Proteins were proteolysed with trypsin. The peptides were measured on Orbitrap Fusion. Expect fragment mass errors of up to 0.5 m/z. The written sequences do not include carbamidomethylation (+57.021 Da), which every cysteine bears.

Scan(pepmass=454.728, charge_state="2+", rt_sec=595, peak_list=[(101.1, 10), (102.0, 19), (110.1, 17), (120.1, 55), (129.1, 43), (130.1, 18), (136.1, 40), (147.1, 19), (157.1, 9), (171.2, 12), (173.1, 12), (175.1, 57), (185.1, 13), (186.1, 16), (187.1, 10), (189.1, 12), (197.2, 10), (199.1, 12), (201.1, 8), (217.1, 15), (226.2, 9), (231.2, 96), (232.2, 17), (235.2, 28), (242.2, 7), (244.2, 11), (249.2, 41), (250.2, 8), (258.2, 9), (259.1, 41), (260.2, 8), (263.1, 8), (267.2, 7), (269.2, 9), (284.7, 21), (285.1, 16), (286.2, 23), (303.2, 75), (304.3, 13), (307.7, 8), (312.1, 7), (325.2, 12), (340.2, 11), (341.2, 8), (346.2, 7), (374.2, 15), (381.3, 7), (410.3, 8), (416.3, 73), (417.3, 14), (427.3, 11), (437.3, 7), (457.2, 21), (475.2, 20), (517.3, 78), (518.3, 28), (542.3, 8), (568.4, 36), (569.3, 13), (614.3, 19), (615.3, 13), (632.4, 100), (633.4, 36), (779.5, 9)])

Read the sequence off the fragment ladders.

The precursor at m/z 454.728 with charge 2+ has a neutral mass of 907.441 Da.

The y-ion series, read from the C-terminus, with a start of 19.018 (water plus a proton):
y1 175.1: +156.1 = R
y2 303.2: +128.1 = K/Q
y3 416.3: +113.1 = L/I
y4 517.3: +101.0 = T
y5 632.4: +115.1 = D
y6 779.5: +147.1 = F
The last y ion falls 128.9 short of MH+, which corresponds to E

Peptide matched to the spectrum: EFDTIQR, computed mass 907.440 Da. The mass differences alone cannot distinguish L from I or K from Q.

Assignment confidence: 0.99
Assigned peaks: a1 102.0, imm F 120.1, y1-H2O 157.1, y1 175.1, a2 249.2, b2-H2O or y4++ 259.1, y2-NH3 286.2, y2 303.2, b3-H2O 374.2, y6-H2O++ 381.3, y3 416.3, y3 isotope 417.3, b4-H2O 475.2, y4 517.3, y4 isotope 518.3, y5-H2O 614.3, y5 632.4, y5 isotope 633.4, y6 779.5